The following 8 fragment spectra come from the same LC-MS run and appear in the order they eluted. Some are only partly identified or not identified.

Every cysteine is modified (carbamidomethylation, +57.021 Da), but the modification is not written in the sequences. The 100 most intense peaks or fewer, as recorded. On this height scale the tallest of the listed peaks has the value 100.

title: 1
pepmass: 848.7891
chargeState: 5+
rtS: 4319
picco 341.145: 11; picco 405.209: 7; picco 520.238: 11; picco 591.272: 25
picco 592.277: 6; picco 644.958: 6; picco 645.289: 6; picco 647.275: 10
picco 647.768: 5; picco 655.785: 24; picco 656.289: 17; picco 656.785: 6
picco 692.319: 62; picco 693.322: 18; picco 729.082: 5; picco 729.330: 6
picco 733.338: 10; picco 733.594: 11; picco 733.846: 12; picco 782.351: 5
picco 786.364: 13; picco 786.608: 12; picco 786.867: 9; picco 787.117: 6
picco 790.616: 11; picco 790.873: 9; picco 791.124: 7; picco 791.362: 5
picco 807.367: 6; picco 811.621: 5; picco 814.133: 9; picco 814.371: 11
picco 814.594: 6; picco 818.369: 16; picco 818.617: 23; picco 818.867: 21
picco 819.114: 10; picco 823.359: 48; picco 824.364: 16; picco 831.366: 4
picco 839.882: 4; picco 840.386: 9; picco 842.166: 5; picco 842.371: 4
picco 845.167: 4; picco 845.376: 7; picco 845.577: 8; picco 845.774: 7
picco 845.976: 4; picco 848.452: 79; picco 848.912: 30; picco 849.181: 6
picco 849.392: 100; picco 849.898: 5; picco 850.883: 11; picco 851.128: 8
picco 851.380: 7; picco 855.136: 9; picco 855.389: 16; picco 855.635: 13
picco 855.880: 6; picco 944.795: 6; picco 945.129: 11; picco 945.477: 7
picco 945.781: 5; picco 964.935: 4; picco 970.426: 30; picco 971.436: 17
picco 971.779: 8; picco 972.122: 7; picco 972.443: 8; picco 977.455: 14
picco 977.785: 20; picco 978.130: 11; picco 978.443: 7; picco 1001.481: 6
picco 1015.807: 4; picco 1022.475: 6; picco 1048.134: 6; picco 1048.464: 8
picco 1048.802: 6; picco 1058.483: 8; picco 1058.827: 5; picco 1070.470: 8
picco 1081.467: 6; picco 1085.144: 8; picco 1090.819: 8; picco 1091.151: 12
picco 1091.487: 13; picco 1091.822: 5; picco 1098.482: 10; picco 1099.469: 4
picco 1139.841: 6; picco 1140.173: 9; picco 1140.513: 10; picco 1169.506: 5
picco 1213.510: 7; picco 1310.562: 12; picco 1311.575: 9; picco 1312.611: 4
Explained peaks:
* 405.21 = y3
* 520.24 = y4
* 591.27 = y5
* 692.32 = y6
* 823.36 = y7
* 970.43 = y8
* 1098.48 = y9
* 1213.51 = y10
* 1310.56 = y11
* 655.79 = y11^2
* 644.96 = b17^3
* 977.46 = b26^3
* 1048.13 = b28^3
* 1090.82 = b29^3
* 1139.84 = b30^3
* 1081.47 = y9-NH3
* 647.28 = y11-NH3^2
* 845.38 = p-NH3^5
* 341.15 = int. PDQ
* 592.28 = y5 13C
* 645.29 = b17^3 13C
* 656.29 = y11^2 13C
* 656.79 = y11^2 13C2
* 693.32 = y6 13C
* 824.36 = y7 13C
* 845.58 = p-NH3^5 13C
* 845.77 = p-NH3^5 13C2
* 845.98 = p-NH3^5 13C3
* 971.44 = y8 13C
* 972.44 = y8 13C2
* 977.79 = b26^3 13C
* 1048.46 = b28^3 13C
* 1048.80 = b28^3 13C2
* 1091.15 = b29^3 13C
* 1091.49 = b29^3 13C2
* 1091.82 = b29^3 13C3
* 1140.17 = b30^3 13C
* 1140.51 = b30^3 13C2
* 1311.58 = y11 13C
Candidate sequences:
#1 KPS[+79.9663]ELNGEASKSQEMVHLVNKEPSETPDQFMTADETR (40%)
#2 KPSELNGEASKS[+79.9663]QEMVHLVNKEPSETPDQFMTADETR (15%)
#3 KPSELNGEAS[+79.9663]KSQEMVHLVNKEPSETPDQFMTADETR (15%)
The peaks do not settle the modification site.
Neutral mass: 4238.909 Da

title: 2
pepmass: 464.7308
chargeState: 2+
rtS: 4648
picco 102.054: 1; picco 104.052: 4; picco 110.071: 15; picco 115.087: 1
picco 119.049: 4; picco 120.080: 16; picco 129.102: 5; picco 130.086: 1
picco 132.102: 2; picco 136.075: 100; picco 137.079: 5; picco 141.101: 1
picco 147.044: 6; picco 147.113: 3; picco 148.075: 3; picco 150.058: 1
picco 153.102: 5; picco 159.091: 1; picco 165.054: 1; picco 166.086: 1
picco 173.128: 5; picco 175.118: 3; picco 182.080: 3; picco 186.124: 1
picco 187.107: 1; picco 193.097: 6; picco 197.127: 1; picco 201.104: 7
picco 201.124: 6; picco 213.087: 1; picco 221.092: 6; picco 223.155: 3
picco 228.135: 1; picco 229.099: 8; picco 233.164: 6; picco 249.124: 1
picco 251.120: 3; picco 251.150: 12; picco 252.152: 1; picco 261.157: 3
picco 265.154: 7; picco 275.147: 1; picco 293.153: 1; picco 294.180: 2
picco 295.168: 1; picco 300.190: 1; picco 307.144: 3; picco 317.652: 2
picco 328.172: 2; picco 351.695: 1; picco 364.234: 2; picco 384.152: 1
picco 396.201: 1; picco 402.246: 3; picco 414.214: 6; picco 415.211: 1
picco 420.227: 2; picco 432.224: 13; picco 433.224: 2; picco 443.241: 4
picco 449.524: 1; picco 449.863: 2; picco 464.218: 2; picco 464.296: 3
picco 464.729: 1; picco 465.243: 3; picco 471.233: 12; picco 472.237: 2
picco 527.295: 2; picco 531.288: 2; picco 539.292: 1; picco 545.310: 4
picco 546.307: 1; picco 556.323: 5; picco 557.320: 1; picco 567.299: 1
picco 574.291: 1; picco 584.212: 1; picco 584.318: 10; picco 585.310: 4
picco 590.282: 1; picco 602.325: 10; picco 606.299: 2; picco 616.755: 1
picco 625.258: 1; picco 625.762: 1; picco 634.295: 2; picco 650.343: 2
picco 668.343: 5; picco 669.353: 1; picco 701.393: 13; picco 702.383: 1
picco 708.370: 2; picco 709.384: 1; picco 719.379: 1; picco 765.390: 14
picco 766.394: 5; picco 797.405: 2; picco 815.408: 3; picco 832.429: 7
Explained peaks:
* 182.08 = y1
* 295.17 = y2
* 432.22 = y3
* 545.31 = y4
* 708.37 = y5
* 765.39 = y6
* 221.09 = b2
* 384.15 = b3
* 634.30 = b5
* 317.65 = b5^2
* 414.21 = y3-H2O
* 527.30 = y4-H2O
* 193.10 = a2
* 606.30 = a5
* 464.73 = p^2
* 223.16 = int. IH-CO
* 251.15 = int. IH
* 364.23 = int. IHL
* 471.23 = int. GYIH
* 110.07 = imm H
* 136.08 = imm Y
* 137.08 = imm Y 13C
* 252.15 = int. IH 13C
* 433.22 = y3 13C
* 472.24 = int. GYIH 13C
* 766.39 = y6 13C
Candidate sequences:
#1 YGYIHLY (90%)
Neutral mass: 927.447 Da; Order not fixed by the main ion series: none

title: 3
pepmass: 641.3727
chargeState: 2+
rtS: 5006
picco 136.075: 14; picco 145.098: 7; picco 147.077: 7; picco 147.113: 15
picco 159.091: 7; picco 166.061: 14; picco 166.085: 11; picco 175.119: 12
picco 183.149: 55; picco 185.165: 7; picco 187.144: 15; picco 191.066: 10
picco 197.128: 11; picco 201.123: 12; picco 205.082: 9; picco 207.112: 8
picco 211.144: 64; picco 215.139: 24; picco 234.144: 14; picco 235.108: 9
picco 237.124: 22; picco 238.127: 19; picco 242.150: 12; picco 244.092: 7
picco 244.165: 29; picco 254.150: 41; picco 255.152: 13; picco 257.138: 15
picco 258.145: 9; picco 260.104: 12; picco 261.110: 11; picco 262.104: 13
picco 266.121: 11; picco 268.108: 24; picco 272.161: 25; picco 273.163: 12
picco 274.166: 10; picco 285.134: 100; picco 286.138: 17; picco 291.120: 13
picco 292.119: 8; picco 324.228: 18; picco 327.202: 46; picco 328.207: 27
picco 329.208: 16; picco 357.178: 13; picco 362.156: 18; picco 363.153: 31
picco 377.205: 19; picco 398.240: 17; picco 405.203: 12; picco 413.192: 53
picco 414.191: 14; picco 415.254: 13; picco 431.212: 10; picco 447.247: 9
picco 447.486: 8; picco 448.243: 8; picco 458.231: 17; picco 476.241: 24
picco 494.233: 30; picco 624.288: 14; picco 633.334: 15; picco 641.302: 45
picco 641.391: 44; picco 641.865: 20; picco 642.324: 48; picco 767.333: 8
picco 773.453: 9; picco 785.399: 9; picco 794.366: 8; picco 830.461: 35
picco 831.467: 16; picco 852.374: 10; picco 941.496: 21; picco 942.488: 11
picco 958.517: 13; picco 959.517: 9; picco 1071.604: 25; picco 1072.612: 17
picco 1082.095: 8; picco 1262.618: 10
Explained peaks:
* 147.11 = y1
* 234.14 = y2
* 830.46 = y8
* 958.52 = y9
* 1071.60 = y10
* 211.14 = b2
* 324.23 = b3
* 941.50 = y9-NH3
* 183.15 = a2
* 415.25 = int. ITLS
* 831.47 = y8 13C
* 959.52 = y9 13C
* 1072.61 = y10 13C
Candidate sequences:
#1 PLLQGPDITLSK (99%)
Neutral mass: 1280.731 Da; Order not fixed by the main ion series: P1-L2, G5-L10

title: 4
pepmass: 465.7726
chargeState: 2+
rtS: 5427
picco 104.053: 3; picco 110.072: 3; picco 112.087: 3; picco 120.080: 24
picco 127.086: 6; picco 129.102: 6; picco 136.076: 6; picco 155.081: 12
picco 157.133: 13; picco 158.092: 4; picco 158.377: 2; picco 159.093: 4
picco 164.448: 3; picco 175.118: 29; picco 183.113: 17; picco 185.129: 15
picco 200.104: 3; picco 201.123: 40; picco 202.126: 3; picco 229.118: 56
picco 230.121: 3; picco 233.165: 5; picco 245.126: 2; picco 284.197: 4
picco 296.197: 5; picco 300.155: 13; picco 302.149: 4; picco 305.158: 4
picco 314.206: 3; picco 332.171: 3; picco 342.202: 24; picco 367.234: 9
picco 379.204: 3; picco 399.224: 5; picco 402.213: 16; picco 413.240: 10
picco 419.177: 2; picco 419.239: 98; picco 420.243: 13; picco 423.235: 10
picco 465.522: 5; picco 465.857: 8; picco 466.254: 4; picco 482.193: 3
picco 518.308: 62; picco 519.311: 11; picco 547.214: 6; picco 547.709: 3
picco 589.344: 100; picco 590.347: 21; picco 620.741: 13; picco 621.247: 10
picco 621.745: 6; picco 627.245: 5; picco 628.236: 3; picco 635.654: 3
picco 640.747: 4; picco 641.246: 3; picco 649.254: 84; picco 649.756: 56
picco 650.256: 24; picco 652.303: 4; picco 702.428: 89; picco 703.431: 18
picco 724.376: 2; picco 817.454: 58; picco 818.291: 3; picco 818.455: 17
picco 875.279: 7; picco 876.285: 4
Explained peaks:
* 175.12 = y1
* 419.24 = y3
* 518.31 = y4
* 589.34 = y5
* 702.43 = y6
* 817.45 = y7
* 229.12 = b2
* 342.20 = b3
* 413.24 = b4
* 158.09 = y1-NH3
* 305.16 = y2-NH3
* 402.21 = y3-NH3
* 201.12 = a2
* 314.21 = a3
* 157.13 = int. LA-CO
* 185.13 = int. LA
* 245.13 = int. PF
* 284.20 = int. LAV
* 300.16 = int. DLA
* 399.22 = int. DLAV
* 112.09 = imm R-NH3
* 120.08 = imm F
* 202.13 = a2 13C
* 230.12 = b2 13C
* 420.24 = y3 13C
* 519.31 = y4 13C
* 590.35 = y5 13C
* 703.43 = y6 13C
* 818.46 = y7 13C
Candidate sequences:
#1 LDLAVPFR (99%)
Neutral mass: 929.531 Da; Order not fixed by the main ion series: P6-F7

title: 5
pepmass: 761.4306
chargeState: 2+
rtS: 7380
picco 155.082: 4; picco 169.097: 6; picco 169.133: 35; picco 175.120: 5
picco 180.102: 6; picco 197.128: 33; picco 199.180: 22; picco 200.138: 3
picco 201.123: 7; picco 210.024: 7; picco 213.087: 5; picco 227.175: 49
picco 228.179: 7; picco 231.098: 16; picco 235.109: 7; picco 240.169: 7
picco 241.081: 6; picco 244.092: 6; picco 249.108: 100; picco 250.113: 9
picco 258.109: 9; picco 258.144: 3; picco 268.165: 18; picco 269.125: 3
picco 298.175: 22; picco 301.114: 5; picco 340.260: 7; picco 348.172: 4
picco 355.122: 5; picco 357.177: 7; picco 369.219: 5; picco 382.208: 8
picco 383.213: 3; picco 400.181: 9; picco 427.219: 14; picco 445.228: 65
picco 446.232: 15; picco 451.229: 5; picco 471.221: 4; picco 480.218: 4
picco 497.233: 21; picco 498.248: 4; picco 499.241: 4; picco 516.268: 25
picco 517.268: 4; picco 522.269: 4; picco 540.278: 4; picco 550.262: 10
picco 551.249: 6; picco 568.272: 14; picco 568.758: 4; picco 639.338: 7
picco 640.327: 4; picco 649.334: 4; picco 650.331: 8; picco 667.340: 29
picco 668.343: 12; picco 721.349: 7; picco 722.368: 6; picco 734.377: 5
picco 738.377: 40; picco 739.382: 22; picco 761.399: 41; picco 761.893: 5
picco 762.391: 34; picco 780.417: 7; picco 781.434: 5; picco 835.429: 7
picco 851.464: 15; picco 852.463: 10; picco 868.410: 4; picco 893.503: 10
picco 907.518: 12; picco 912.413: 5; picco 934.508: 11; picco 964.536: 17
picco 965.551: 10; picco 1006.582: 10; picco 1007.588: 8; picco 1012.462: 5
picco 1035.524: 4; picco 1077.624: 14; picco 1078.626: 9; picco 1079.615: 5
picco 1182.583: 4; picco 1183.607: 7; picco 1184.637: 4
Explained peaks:
* 249.11 = y2
* 348.17 = y3
* 445.23 = y4
* 516.27 = y5
* 1182.58 = y12
* 227.18 = b2
* 340.26 = b3
* 907.52 = b9
* 1006.58 = b10
* 1077.62 = b11
* 231.10 = y2-H2O
* 427.22 = y4-H2O
* 498.25 = y5-H2O
* 199.18 = a2
* 268.17 = int. IPG
* 298.18 = int. PVT
* 301.11 = int. NDA
* 357.18 = int. DAVA
* 382.21 = int. PGIN
* 400.18 = int. GIND
* 497.23 = int. PGIND
* 568.27 = int. PGINDA
* 228.18 = b2 13C
* 250.11 = y2 13C
* 383.21 = int. PGIN 13C
* 446.23 = y4 13C
* 517.27 = y5 13C
* 1007.59 = b10 13C
* 1078.63 = b11 13C
Candidate sequences:
#1 ILIPGINDAVAPVTE (99%)
Neutral mass: 1520.847 Da; Order not fixed by the main ion series: P4-A9, T14-E15

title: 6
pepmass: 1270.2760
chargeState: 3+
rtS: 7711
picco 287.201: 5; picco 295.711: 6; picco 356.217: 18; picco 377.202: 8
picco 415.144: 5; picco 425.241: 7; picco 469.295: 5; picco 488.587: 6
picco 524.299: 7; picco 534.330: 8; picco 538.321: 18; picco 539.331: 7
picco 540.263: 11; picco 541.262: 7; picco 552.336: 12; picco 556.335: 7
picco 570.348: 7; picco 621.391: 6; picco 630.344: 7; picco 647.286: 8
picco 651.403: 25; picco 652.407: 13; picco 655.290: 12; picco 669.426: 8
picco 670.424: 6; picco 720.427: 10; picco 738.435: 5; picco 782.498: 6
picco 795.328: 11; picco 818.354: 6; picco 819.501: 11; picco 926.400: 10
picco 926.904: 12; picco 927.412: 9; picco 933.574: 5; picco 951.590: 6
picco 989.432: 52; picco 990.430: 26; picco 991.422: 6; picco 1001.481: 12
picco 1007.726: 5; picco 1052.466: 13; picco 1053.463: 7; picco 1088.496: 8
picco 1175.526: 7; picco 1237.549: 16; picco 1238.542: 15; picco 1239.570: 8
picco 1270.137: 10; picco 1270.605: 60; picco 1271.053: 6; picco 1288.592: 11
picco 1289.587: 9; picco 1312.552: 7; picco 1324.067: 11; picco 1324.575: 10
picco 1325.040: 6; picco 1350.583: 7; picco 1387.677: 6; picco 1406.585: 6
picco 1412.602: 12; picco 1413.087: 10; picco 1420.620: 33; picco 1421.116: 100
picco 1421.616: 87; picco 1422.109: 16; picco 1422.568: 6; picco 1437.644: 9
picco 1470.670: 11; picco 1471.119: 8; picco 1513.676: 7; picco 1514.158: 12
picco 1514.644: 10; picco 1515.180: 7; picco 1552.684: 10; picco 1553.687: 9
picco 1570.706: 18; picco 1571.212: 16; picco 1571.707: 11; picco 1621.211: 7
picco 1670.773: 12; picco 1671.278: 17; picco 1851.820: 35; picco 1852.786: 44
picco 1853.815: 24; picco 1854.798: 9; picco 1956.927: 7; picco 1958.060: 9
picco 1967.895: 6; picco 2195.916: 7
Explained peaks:
* 377.20 = y3
* 540.26 = y4
* 655.29 = y5
* 818.35 = y6
* 1052.47 = y8
* 1237.55 = y10
* 1437.64 = y12
* 1552.68 = y13
* 1851.82 = y16
* 926.40 = y16^2
* 1324.07 = y23^2
* 1421.12 = y25^2
* 1514.16 = y27^2
* 1570.71 = y28^2
* 1670.77 = y30^2
* 356.22 = b3
* 469.30 = b4
* 570.35 = b5
* 669.43 = b6
* 782.50 = b7
* 1420.62 = y12-NH3
* 1412.60 = y25-NH3^2
* 552.34 = b5-H2O
* 651.40 = b6-H2O
* 415.14 = int. DPSD
* 541.26 = y4 13C
* 652.41 = b6-H2O 13C
* 670.42 = b6 13C
* 926.90 = y16^2 13C
* 927.41 = y16^2 13C2
* 1053.46 = y8 13C
* 1238.54 = y10 13C
* 1324.58 = y23^2 13C
* 1421.62 = y25^2 13C
* 1422.11 = y25^2 13C2
* 1553.69 = y13 13C
* 1571.21 = y28^2 13C
* 1571.71 = y28^2 13C2
* 1671.28 = y30^2 13C
Candidate sequences:
#1 ELILTVLSVPPHEADN[+0.9840]LDPSDDSLGQSFYDYTEK (75%)
Neutral mass: 3807.806 Da

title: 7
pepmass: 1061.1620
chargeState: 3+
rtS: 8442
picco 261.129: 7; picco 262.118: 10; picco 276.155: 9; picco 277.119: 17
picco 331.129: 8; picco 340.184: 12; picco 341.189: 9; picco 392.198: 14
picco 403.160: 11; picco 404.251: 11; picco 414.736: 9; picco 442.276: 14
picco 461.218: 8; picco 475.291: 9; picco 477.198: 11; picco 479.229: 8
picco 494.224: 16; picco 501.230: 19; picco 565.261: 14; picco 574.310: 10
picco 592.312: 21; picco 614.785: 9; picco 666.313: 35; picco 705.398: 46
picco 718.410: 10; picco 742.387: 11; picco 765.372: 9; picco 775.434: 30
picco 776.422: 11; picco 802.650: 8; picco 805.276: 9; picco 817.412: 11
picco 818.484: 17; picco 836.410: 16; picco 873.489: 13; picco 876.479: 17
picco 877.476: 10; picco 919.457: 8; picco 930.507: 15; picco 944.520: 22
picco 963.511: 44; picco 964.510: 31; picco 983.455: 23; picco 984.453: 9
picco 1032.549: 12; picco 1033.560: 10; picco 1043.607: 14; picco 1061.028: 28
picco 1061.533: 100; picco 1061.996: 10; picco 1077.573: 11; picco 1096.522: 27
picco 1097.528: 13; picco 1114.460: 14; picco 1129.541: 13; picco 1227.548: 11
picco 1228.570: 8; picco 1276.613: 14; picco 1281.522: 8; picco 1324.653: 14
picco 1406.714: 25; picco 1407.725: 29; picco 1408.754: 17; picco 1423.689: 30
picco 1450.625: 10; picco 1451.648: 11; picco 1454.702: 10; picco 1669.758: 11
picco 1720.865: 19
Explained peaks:
* 276.16 = y2
* 494.22 = y3
* 565.26 = y4
* 666.31 = y5
* 765.37 = y6
* 836.41 = y7
* 983.46 = y8
* 1096.52 = y9
* 1324.65 = y11
* 1669.76 = y14
* 501.23 = b5
* 1114.46 = b10
* 1227.55 = b11
* 477.20 = y3-NH3
* 919.46 = y8-CH4SO
* 1281.52 = b12-NH3
* 984.45 = y8 13C
* 1097.53 = y9 13C
Candidate sequences:
#1 AVSNEPEEEELATLSEEDILM[+15.9949]AVTAW[+31.9898]EK (40%)
Neutral mass: 3180.464 Da

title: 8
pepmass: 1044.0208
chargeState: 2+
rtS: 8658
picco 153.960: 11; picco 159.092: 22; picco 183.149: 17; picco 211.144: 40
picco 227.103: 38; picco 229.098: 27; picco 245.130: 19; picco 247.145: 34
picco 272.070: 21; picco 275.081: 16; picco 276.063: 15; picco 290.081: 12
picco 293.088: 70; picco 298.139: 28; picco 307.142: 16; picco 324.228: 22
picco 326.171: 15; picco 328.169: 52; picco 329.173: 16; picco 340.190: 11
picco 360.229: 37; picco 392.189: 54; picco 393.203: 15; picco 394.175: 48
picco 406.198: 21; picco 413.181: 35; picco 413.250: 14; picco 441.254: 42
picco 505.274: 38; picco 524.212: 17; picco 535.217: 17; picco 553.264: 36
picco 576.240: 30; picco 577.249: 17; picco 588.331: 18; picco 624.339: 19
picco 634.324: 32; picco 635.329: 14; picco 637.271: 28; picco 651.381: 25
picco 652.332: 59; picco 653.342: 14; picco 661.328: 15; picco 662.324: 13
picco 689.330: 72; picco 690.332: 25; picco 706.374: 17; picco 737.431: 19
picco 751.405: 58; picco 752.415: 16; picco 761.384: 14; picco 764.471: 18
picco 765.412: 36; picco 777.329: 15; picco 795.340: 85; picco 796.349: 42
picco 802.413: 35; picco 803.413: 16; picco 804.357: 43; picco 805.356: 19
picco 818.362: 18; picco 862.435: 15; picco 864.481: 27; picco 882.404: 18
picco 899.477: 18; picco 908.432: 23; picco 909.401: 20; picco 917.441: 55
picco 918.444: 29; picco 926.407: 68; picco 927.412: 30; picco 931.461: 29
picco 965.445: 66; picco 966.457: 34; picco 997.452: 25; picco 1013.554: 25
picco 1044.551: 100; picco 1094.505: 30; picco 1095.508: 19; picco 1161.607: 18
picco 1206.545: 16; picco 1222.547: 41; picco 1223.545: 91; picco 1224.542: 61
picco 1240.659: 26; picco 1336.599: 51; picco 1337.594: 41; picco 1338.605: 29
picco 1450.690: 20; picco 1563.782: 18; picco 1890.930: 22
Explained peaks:
* 293.09 = y2
* 535.22 = y4
* 926.41 = y7
* 997.45 = y8
* 1223.55 = y10
* 1336.60 = y11
* 247.15 = b2
* 360.23 = b3
* 652.33 = b5
* 751.41 = b6
* 864.48 = b7
* 1161.61 = b10
* 275.08 = y2-H2O
* 276.06 = y2-NH3
* 505.27 = b4-H2O
* 634.32 = b5-H2O
* 1240.66 = b11-H2O
* 624.34 = a5
* 298.14 = int. PEA
* 406.20 = int. LYE
* 553.26 = int. FLYE
* 689.33 = int. PEAPFF
* 635.33 = b5-H2O 13C
* 690.33 = int. PEAPFF 13C
* 752.42 = b6 13C
* 927.41 = y7 13C
* 1224.54 = y10 13C
* 1337.59 = y11 13C
* 1338.61 = y11 13C2
Candidate sequences:
#1 VFLYEVLPEAPFFLECN (90%)
Neutral mass: 2086.027 Da; Order not fixed by the main ion series: V1-F2, Y4-E5, P8-E9, P11-F13, L14-E15, C16-N17

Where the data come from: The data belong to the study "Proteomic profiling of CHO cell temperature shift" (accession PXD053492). Species sampled: Cricetulus griseus. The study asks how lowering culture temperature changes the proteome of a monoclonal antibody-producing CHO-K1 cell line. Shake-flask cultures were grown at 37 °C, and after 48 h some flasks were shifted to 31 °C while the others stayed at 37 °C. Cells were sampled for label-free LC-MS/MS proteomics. Recorded for this sample: strain: CHO-K1 (monoclonal antibody producing); material: cells; medium: SFM-II; treatment: 37 °C (no shift). Proteins were subjected to digestion with trypsin. Mass spectrometer Orbitrap Eclipse, fragmentation HCD.